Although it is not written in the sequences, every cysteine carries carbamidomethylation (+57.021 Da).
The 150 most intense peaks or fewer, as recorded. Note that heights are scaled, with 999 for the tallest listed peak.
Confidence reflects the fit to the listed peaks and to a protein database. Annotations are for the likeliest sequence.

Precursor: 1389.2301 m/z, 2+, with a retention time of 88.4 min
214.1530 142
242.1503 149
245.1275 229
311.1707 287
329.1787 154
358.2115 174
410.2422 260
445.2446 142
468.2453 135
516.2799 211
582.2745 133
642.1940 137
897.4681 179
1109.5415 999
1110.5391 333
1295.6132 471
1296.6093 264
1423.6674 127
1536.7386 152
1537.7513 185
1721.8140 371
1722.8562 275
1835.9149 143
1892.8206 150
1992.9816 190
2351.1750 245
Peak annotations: 468.2453 [y4], 582.2745 [y5], 897.4681 [y8], 1109.5415 [y10], 1295.6132 [y11], 1423.6674 [y12], 1536.7386 [y13], 1721.8140 [y15], 1992.9816 [y18], 242.1503 [b2], 329.1787 [b3], 311.1707 [b3-H2O], 410.2422 [b4-H2O], 214.1530 [a2], 245.1275 [internal-PF], 358.2115 [internal-PFL], 516.2799 [internal-PFLSA], 1110.5391 [y10 M+1], 1296.6093 [y11 M+1], 1537.7513 [y13 M+1]
Proposed sequence: QLSVPFLSALGQLQWPDTTLNYASK, probability 90%
Mass error: +0.7 ppm | Matched intensity: 82% | Bond coverage: 11 of 24 | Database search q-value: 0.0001 | Source protein: Cholesterol oxidase (ASPBRDRAFT_204420, A0A1L9URA2) | Species: Aspergillus brasiliensis | Measured neutral mass: 2776.446 Da | Residues the ladder does not order: Q1-L2, V4-L7, S8-L10, G11-Q12, P16-D17, T18-L20, Y22-K25

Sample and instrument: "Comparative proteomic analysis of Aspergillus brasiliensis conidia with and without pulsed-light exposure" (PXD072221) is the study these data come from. Source organism: Aspergillus brasiliensis CBS 101740. The sample: strain: CBS 101740; material: conidia; treatment: untreated control; dose: 0 J/cm2. Enzyme used for proteolysis: trypsin. Measurements were performed with Q Exactive HF as the instrument.